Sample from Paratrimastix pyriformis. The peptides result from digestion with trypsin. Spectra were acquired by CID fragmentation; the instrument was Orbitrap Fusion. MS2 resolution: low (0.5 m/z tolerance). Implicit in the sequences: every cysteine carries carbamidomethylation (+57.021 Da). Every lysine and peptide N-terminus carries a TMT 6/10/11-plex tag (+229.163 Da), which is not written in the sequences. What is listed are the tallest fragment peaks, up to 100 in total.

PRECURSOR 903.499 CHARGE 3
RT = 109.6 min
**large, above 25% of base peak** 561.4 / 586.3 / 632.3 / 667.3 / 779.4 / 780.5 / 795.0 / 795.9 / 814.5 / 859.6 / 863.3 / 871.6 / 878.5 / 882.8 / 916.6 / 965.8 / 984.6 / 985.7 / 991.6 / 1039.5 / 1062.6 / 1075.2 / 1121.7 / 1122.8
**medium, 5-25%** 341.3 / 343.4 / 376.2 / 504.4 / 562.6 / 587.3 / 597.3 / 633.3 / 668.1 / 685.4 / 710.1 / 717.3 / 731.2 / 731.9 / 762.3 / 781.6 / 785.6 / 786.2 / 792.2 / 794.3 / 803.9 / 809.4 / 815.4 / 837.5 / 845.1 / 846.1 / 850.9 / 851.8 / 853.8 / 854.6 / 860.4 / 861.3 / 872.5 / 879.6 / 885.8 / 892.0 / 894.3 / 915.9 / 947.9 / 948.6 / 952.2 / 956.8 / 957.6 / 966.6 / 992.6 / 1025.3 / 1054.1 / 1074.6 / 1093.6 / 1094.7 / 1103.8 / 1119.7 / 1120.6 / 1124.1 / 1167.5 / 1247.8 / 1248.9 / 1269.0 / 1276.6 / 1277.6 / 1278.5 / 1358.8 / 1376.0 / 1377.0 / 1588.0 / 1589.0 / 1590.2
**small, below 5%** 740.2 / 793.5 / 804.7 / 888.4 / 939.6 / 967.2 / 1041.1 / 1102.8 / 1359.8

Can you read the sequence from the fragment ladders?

The precursor at m/z 903.499 with charge 3+ has a neutral mass of 2707.475 Da.

y-ion ladder, read starting at the C-terminus, from H2O plus a proton (19.018):
y1 376.2: +357.2 = K(+229.16)
y2 504.4: +128.2 = Q
y3 561.4: +57.0 = G
y4 632.3: +70.9 = A
y5 779.4: +147.1 = F
y6 878.5: +99.1 = V
y7 991.6: +113.1 = L/I
y9 1247.8: +256.2 = a gap consistent with Q + Q
y10 1376.0: +128.2 = Q
y12 1588.0: +212.0 = perhaps D + P, or L/I + V (order unknown)
End of the y ladder to MH+: 1120.5 = residues not identified by this step

b-ion series, N-terminus onward, starting at 1.007 (a proton):
b1 343.4: +342.4 = L/I with the terminal +229.16
b3 586.3: +242.9 = perhaps D + Q, or E + N, or G + W, or R + S (order unknown)
b4 685.4: +99.1 = V
b5 814.5: +129.1 = E
b6 871.6: +57.1 = G
b7 984.6: +113.0 = L/I
b8 1121.7: +137.1 = H

So far the sequence reads L<242.9>VEGLH<212.0>Q<256.2>LVFAGQK, with masses in place of the unread parts. L = Leu or Ile.

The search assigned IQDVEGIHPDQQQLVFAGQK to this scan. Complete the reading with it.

242.9 = QD (calculated 243.086)
212.0 = PD (calculated 212.080)
256.2 = QQ (calculated 256.117)
The peptide's calculated mass is 2707.470 Da.

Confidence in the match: 0.99
Annotation:
376.2,y1
504.4,y2
561.4,y3
632.3,y4
779.4,y5
878.5,y6
991.6,y7
1247.8,y9
1376.0,y10
1588.0,y12
794.3,y12^2
863.3,y13^2
947.9,y15^2
1062.6,y17^2
343.4,b1
586.3,b3
685.4,b4
814.5,b5
871.6,b6
984.6,b7
1121.7,b8
859.6,b13^2
915.9,b14^2
965.8,b15^2
1039.5,b16^2
1074.6,b17^2
1167.5,b19^2
667.3,b10^2 or b4-H2O
1119.7,y8 or y18^2
562.6,y3 iso1
587.3,b3 iso1
633.3,y4 iso1
780.5,y5 iso1
815.4,b5 iso1
872.5,b6 iso1
879.6,y6 iso1
985.7,b7 iso1
992.6,y7 iso1
1122.8,b8 iso1
1248.9,y9 iso1
1377.0,y10 iso1
1589.0,y12 iso1